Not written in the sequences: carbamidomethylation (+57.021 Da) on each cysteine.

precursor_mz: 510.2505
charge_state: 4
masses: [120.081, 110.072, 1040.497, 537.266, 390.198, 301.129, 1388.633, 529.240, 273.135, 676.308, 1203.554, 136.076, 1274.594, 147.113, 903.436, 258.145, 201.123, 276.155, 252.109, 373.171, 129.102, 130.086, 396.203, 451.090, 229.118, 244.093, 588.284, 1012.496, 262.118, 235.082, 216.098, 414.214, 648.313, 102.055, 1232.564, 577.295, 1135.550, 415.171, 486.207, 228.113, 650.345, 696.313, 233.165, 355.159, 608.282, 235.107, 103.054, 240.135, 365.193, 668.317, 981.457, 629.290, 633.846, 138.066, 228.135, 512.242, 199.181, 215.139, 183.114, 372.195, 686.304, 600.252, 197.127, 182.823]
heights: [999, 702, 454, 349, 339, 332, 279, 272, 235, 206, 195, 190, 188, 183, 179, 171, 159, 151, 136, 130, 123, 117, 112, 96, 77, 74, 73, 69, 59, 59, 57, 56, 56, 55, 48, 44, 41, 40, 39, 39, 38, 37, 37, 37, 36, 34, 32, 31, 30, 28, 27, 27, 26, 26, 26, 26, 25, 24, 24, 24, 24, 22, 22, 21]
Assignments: y1 147.113, y2 276.155, y3 390.198, y4 537.266, y5 650.345, y9 1135.550, b2 301.129, b3 414.214, b4 529.240, b5 676.308, b7 903.436, b8 1040.497, b9 1203.554, b10 1274.594, b11 1388.633, b14³⁺ 588.284, y1-H2O 129.102, y1-NH3 130.086, y2-H2O 258.145, y3-NH3 373.171, y10-NH3 1232.564, b3-H2O 396.203, b8-NH3²⁺ 512.242, b10-NH3²⁺ 629.290, b11-NH3²⁺ 686.304, a2 273.135, a5 648.313, a8 1012.496, internal LD-CO 201.123, internal NE-CO 216.098, internal IN 228.135, internal LD 229.118, internal YA 235.107, internal NE 244.093, internal NH 252.109, internal FN 262.118, internal INH 365.193, internal NHY 415.171, internal NHYA 486.207, immonium E 102.055, immonium H 110.072, immonium F 120.081, immonium Y 136.076
Leading candidate: HYLDFINHYANLFNEK - 99%
Mods: none
Error: -0.8 ppm
Backbone bonds with an ion: 13 of 15
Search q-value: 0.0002
From protein: Cytoplasmic dynein 1 heavy chain 1 (dync1h1, Q2LEK1)
Organism: Danio rerio
Precursor neutral mass: 2036.973 Da

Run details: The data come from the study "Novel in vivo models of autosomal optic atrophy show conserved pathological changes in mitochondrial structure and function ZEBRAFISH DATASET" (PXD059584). The sample originates from Danio rerio. Experimental condition: material: larval heads. Peptides were produced with trypsin as the protease. Instrument | Q Exactive. The peak lists were processed by MaxQuant, which moves fragments of known charge to their 1+ m/z.